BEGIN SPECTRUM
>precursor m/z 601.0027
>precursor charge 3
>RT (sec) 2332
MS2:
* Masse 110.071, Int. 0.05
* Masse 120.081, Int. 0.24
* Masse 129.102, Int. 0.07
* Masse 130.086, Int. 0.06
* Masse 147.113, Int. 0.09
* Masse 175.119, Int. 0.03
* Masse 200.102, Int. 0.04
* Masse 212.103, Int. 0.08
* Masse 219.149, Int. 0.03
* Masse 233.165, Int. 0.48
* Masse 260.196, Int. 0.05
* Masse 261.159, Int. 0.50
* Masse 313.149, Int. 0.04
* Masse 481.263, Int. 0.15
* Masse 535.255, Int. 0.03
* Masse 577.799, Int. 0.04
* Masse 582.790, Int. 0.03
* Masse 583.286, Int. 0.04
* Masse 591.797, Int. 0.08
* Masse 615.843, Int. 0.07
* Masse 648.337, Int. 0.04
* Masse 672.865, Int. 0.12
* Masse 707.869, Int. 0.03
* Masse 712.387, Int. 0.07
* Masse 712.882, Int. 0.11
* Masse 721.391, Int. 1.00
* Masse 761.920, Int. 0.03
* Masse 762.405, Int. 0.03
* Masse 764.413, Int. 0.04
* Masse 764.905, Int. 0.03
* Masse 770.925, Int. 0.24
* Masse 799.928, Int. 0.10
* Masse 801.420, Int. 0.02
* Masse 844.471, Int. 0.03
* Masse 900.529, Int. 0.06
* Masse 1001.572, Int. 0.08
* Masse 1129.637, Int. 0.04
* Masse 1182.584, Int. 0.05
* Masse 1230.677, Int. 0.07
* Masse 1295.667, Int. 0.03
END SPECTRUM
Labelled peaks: y_1 = 147.113, y_2 = 260.196, y_8 = 900.529, y_9 = 1001.572, y_10 = 1129.637, y_11 = 1230.677, y_11^2 = 615.843, y_12^2 = 672.865, y_13^2 = 721.391, y_13^3 = 481.263, y_14^2 = 770.925, b_2 = 261.159, y_1-18 = 129.102, y_1-17 = 130.086, y_13-18^2 = 712.387, y_13-17^2 = 712.882, y_14-18^2 = 761.920, b_14-18^2 = 762.405, a_2 = 233.165, PN internal = 212.103, PNT internal = 313.149, F immonium = 120.081
Suggested sequence: LFVPNTQTGQREGLIK
Certainty: confident
Lower-ranked matches: none found
Theoretical neutral mass: 1799.9894 Da
Precursor mass error: -1.7 ppm
Matched intensity: 83%
Bond coverage: 9 of 15
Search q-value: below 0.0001
Source protein: Inositol polyphosphate 5-phosphatase OCRL (Ocrl, Q6NVF0)
Protein positions: 208-223
Protein's organism: Mus musculus

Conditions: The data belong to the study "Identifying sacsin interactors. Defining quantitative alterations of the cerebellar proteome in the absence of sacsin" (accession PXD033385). Species in the dataset: Homo sapiens and Mus musculus. Sample details: strain: C57BL/6; material: cerebellum; genotype: Sacs knockout; extract: whole tissue lysate (8 M urea); method: Orbitrap Exploris 480. The proteins had been digested by trypsin. Method used for fragmentation: HCD.